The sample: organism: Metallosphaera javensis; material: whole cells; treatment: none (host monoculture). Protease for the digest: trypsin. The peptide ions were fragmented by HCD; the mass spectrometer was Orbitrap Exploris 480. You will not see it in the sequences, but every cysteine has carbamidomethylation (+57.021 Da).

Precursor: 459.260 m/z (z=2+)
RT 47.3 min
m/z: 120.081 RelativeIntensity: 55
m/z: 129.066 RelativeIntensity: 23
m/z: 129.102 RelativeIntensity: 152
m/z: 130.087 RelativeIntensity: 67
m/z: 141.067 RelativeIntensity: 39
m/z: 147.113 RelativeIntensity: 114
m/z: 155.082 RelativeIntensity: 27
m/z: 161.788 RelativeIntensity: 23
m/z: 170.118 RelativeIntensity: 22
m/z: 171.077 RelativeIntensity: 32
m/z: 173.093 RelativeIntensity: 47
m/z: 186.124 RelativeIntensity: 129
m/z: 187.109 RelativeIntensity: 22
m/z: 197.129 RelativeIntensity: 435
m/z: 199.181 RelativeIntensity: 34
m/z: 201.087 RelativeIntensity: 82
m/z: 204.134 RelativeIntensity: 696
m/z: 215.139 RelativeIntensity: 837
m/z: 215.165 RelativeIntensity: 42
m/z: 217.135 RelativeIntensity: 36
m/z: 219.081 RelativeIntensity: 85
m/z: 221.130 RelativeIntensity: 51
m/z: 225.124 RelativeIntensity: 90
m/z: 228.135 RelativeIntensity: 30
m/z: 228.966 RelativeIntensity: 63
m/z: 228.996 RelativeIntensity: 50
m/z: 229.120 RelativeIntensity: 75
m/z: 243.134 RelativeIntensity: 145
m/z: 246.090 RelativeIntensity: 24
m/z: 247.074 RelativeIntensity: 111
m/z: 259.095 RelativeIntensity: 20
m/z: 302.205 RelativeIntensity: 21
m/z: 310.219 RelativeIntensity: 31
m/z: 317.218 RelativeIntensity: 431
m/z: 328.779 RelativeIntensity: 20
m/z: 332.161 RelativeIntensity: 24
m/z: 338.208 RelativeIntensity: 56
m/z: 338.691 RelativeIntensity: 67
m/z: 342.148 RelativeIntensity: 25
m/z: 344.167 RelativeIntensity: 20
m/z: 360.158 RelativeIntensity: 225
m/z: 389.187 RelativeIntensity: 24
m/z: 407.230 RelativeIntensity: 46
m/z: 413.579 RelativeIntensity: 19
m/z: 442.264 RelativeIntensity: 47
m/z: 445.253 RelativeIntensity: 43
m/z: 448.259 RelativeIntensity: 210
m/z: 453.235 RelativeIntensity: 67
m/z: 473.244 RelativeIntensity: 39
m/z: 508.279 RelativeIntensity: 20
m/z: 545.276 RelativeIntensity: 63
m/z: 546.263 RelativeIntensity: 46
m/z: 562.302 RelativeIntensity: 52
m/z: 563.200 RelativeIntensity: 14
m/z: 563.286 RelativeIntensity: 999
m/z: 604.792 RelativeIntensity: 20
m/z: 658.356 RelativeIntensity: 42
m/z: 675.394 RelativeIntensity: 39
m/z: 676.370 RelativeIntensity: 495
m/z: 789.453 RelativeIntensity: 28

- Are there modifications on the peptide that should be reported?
  No, none.

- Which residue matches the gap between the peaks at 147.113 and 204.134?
  Difference 57.021, in line with glycine (G) (residue mass 57.021).

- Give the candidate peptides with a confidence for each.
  {"ELLNMIGK": "confident, 99%"}

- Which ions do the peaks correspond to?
  129.102 is y_1-H2O, 130.087 is y_1-NH3, 147.113 is y_1, 186.124 is y_2-H2O, 187.109 is y_2-NH3, 204.134 is y_2, 215.139 is a_2, 225.124 is b_2-H2O, 228.135 is int LN, 243.134 is b_2, 246.090 is int NM, 317.218 is y_3, 338.208 is b_3-H2O, 448.259 is y_4, 453.235 is b_4-NH3, 545.276 is y_5-NH3, 562.302 is y_5, 658.356 is y_6-NH3

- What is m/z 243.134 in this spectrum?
  m/z 243.134 is due to b_2, that is, the first 2 residues (EL), charge 1+.

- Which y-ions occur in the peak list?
  y1, y2, y3, y4 and y5.

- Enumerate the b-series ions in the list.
  b2.